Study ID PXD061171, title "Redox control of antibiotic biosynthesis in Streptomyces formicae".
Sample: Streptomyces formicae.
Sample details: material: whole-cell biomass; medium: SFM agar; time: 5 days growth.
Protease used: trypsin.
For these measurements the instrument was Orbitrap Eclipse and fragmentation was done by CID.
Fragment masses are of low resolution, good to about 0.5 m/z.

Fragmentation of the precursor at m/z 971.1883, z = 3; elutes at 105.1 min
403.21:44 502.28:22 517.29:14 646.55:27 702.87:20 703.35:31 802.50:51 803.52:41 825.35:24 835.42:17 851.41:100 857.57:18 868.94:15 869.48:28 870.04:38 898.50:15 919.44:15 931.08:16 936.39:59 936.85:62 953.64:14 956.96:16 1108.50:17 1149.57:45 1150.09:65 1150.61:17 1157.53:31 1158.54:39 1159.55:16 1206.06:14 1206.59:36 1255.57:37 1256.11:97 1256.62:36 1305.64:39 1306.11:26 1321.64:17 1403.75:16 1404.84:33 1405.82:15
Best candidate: (tmtpro)-LVWVYPDLLSTYGDQGNALVVER
Confidence: probable
Elemental formula: C128[13C]7H208N30[15N]2O39
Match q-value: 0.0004
Protein match: Lipid II isoglutaminyl synthase (glutamine-hydrolyzing) subunit GatD (gatD, A0A291Q1I9)
Residues: 8-30
Organism: Streptomyces formicae
Stretches of unproven order: L1-V2, Y5-L9, S10-Y12, G13-Q15, G16-A18, V21-R23
Interpreted peaks:
403.21 y3
502.28 y4
857.57 y8
1157.53 y11
517.29 b2
703.35 b3
802.50 b4
1403.75 b9
1149.57 b18(2+)
1206.06 b19(2+)
1255.57 b20(2+)
868.94 b12-H2O(2+)